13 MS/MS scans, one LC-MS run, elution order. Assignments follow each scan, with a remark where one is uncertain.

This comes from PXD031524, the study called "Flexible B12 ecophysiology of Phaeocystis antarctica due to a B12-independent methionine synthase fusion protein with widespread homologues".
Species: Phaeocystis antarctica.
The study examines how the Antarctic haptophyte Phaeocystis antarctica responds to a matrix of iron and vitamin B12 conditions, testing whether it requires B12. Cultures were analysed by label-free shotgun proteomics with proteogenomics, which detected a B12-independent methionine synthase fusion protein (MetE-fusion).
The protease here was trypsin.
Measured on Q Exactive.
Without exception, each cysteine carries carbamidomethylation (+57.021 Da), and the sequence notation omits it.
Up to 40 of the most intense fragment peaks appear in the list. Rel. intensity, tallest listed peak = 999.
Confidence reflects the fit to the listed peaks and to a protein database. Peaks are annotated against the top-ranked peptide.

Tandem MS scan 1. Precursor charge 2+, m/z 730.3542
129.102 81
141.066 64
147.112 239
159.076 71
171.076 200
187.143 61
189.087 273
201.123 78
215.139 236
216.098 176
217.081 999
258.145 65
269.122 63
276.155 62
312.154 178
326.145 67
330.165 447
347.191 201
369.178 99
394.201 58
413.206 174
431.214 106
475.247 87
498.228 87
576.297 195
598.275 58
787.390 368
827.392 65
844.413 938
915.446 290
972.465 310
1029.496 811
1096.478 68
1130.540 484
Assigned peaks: y(1)-18 = 129.102, int(TG-18) = 141.066, y(1) = 147.112, int(TG) = 159.076, int(LT-28) = 187.143, a(2) = 189.087, int(LT) = 215.139, int(NT) = 216.098, b(2) = 217.081, y(2)-18 = 258.145, int(GPN) = 269.122, y(2) = 276.155, b(3)-18 = 312.154, b(3) = 330.165, y(3) = 347.191, y(7)(2+) = 394.201, b(4)-18 = 413.206, b(4) = 431.214, y(4) = 475.247, y(5) = 576.297, b(7)-18 = 598.275, y(7) = 787.390, y(8)-17 = 827.392, y(8) = 844.413, y(9) = 915.446, y(10) = 972.465, y(11) = 1029.496, b(12)-17 = 1096.478, y(12) = 1130.540
Peptide: TDLTGGAGPNTQAEK 99%
Error: -0.8 ppm; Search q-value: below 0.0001; Neutral mass: 1458.694 Da

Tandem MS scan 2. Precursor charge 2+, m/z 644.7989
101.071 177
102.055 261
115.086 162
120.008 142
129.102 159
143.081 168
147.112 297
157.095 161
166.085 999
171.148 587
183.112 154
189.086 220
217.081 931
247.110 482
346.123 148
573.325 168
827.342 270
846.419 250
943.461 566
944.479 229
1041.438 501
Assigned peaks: immonium E = 102.055, y(1)-18 = 129.102, y(1) = 147.112, a(2) = 189.086, b(2) = 217.081, b(3) = 346.123, y(5) = 573.325, y(8) = 846.419, y(9) = 943.461
Peptide: TDEPSGEPESLK 90%
Error: +0.2 ppm; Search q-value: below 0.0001; Neutral mass: 1287.583 Da

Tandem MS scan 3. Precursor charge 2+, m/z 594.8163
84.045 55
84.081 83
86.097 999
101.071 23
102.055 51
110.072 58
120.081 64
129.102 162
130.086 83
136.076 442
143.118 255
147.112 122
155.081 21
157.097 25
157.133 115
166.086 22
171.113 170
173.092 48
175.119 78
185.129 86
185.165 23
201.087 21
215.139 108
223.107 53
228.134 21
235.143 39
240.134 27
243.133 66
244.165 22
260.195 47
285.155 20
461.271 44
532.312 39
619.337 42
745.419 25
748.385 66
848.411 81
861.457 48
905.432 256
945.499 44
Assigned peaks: immonium K-17 = 84.081, immonium L/I = 86.097, y(1)-18 = 129.102, y(1)-17 = 130.086, a(2) = 143.118, y(1) = 147.112, int(AT-18) = 155.081, b(2) = 171.113, int(AT) = 173.092, int(IGG) = 228.134, int(IGGG) = 285.155, y(5) = 461.271, y(6) = 532.312, y(7) = 619.337, y(10) = 848.411, y(11) = 905.432
Peptide: GIIGGGDSATAAAK 99%
Error: +2.9 ppm; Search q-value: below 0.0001; Neutral mass: 1187.618 Da

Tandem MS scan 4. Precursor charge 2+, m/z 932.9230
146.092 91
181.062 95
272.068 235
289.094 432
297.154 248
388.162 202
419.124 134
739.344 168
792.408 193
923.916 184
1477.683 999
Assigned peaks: int(CAG) = 289.094, b(4) = 388.162, y(12)(2+) = 739.344, p-18(2+) = 923.916, y(12) = 1477.683
Peptide: VCAGCASCRYVSFSLK 60%
Neutral mass: 1863.831 Da

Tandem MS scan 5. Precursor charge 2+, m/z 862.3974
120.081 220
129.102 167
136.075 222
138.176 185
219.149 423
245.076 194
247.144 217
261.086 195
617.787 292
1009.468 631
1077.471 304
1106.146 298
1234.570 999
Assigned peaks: immonium F = 120.081, a(2) = 219.149, b(2) = 247.144, y(13)(2+) = 617.787, y(10) = 1009.468, y(13) = 1234.570
Peptide: FVDQPGATACVGGMTGR 60%
Neutral mass: 1722.780 Da

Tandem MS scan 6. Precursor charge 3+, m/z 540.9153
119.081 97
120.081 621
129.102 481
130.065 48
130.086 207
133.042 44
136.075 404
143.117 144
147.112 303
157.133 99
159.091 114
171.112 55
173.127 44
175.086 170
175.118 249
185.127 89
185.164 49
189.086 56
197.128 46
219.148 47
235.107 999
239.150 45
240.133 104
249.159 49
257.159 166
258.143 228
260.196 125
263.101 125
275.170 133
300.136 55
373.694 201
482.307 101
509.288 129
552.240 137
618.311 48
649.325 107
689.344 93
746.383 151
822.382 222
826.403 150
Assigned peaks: immonium F = 120.081, y(1)-18 = 129.102, y(1)-17 = 130.086, immonium C(cam) = 133.042, y(1) = 147.112, int(AI-28) = 157.133, int(AI) = 185.127, a(2) = 235.107, y(2)-18 = 257.159, y(2)-17 = 258.143, b(2) = 263.101, y(2) = 275.170, y(5) = 618.311, y(6) = 689.344, y(7) = 826.403
Peptide: DFTCSAIHADLDQK 90%
Error: -0.6 ppm; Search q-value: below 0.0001; Neutral mass: 1619.724 Da

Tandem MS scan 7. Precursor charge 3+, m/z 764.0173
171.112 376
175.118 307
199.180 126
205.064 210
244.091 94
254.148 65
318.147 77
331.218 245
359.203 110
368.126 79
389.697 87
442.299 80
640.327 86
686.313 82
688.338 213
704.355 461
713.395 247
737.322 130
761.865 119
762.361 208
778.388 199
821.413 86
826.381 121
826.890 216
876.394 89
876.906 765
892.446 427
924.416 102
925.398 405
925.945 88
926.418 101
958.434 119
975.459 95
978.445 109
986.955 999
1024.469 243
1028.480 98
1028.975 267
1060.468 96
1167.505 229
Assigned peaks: b(2) = 171.112, y(1) = 175.118, int(M(ox)G) = 205.064, int(DQ) = 244.091, b(3)-64 = 254.148, b(3) = 318.147, y(2) = 331.218, int(M(ox)GY) = 368.126, y(6)(2+) = 389.697, y(11)(2+) = 640.327, y(12)(2+) = 704.355, y(13)(2+) = 761.865, y(13)(2+) M+1 = 762.361, y(6) = 778.388, y(14)(2+) = 826.381, y(7)-17 = 876.394, y(15)(2+) = 876.906, y(16)(2+) = 958.434, y(17)-17(2+) = 978.445, y(17)(2+) = 986.955, y(18)(2+) = 1060.468
Peptide: GIM(ox)GYTEDQVVSTDFQGDRR 99%
Error: -1.4 ppm; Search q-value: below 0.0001; Neutral mass: 2289.030 Da

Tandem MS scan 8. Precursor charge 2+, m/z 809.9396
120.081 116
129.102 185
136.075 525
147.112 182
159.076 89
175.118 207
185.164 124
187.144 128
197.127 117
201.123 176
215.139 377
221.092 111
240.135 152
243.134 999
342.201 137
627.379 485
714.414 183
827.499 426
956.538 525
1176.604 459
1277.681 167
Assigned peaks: y(1)-18 = 129.102, immonium Y = 136.075, y(1) = 147.112, int(TG) = 159.076, int(VT) = 201.123, a(2) = 215.139, int(GY) = 221.092, int(PAA) = 240.135, b(2) = 243.134, b(3) = 342.201, y(7) = 627.379, y(8) = 714.414, y(9) = 827.499, y(10) = 956.538, y(13) = 1277.681
Peptide: LEVTGYELSPAAAGLK 99%
Error: +2.0 ppm; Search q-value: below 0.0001; Neutral mass: 1617.865 Da

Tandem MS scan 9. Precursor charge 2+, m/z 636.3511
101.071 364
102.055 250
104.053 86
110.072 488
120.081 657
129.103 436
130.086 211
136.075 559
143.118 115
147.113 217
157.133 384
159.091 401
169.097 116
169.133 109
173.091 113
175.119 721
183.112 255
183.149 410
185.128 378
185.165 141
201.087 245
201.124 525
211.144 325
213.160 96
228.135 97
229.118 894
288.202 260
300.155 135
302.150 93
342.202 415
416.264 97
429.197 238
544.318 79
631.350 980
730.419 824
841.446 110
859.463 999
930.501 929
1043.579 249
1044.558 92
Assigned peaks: immonium Q = 101.071, immonium E = 102.055, int(LA-28) = 157.133, int(AE-28) = 173.091, y(1) = 175.119, int(LA) = 185.128, int(AE) = 201.087, a(2) = 201.124, b(2) = 229.118, y(2) = 288.202, int(DLA) = 300.155, b(3) = 342.202, y(3) = 416.264, int(DLAE) = 429.197, y(4) = 544.318, y(5) = 631.350, y(6) = 730.419, y(7)-18 = 841.446, y(7) = 859.463, y(8) = 930.501, y(9) = 1043.579
Peptide: LDLAEVSQQLR 99%
Error: -0.4 ppm; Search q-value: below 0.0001; Neutral mass: 1270.688 Da

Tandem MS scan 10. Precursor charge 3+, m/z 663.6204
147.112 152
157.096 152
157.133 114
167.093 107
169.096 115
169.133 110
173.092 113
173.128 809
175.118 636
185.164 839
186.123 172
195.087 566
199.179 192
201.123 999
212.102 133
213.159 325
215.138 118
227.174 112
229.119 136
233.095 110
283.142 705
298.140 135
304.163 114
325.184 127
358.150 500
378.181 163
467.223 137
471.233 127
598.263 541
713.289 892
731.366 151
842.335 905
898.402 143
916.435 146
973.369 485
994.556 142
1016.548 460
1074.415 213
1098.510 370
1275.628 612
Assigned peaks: a(2) = 167.093, int(TA) = 173.092, y(1) = 175.118, b(2) = 195.087, int(TM) = 233.095, y(2) = 304.163, b(3) = 358.150, y(3) = 467.223, b(4) = 471.233, y(4) = 598.263, y(5) = 713.289, y(6) = 842.335, b(9)-17 = 898.402, y(7) = 973.369, y(8) = 1074.415
Peptide: GHYLNSTAATMEDMYER 99%
Error: -0.5 ppm; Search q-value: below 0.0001; Neutral mass: 1987.839 Da

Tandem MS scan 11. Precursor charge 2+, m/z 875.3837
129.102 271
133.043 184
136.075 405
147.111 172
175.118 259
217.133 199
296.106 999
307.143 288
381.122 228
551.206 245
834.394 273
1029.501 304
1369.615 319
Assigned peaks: y(1)-18 = 129.102, a(1) = 133.043, immonium Y = 136.075, y(1) = 147.111, a(2) = 296.106, y(2) = 307.143, b(3) = 381.122, y(4) = 551.206, y(7) = 834.394, y(11) = 1369.615
Peptide: CYGPFYQAVIEDCK 90%
Error: -0.6 ppm; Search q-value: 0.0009; Neutral mass: 1748.753 Da

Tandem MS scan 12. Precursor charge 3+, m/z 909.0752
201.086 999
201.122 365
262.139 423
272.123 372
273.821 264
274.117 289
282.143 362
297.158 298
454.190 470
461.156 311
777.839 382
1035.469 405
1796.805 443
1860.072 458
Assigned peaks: b(2) = 201.086, int(LS) = 201.122, y(2) = 262.139, int(VDG) = 272.123, int(SW) = 274.117, b(3)-18 = 282.143, b(5)-18 = 454.190, y(13)(2+) = 777.839, y(17)(2+) = 1035.469, y(15) = 1796.805
Peptide: EAVDGALSWLEGNQMAEKEEFEDK 60%
Neutral mass: 2724.204 Da

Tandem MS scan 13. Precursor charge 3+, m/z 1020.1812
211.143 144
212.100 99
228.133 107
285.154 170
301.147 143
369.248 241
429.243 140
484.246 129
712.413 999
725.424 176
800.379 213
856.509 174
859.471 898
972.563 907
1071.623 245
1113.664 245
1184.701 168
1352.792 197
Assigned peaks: int(LN) = 228.133, b(4) = 369.248, y(7) = 712.413, b(7) = 725.424, y(8) = 859.471, y(9) = 972.563, y(10) = 1071.623
Peptide: AIALLNEPVAGADDCDSFQVIFPAAQVAR 60%
Neutral mass: 3057.522 Da